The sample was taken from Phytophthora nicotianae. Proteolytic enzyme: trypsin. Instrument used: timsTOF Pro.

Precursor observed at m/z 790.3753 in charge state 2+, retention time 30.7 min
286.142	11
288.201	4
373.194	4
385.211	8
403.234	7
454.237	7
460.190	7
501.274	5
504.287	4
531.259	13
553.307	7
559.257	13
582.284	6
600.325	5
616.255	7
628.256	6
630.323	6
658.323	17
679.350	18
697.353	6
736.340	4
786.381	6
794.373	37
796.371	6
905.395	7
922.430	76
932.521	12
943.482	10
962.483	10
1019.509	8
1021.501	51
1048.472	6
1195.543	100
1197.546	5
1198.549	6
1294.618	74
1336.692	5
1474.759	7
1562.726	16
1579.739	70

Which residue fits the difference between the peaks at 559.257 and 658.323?
The distance between the peaks is 99.066, which fits the residue mass of valine (V), 99.068.

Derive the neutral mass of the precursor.
It comes to 1578.736 Da, via (m/z − 1.00728) × 2.

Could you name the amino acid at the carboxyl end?
R, arginine.

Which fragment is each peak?
b(3) 286.142 | y(2) 288.201 | internal VVC(+71.04) 373.194 | b(4) 385.211 | y(3) 403.234 | a(5) 531.259 | b(5) 559.257 | b(6) 658.323 | y(5) 679.350 | y(11)²⁺ 697.353 | b(7) 786.381 | y(6) 794.373 | y(7)-NH3 905.395 | y(7) 922.430 | y(8) 1021.501 | b(9) 1048.472 | y(9) 1195.543 | y(10) 1294.618

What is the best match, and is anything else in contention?
GEVVC(+71.04)VQDFEDIR
Assignment confidence: fairly high, 90%
Other possibilities: none

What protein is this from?
G-protein alpha subunit 1 (AM587_10017707, A0A0W8AZ82), residues 98 to 110 (other genes whose proteins hold it: 3).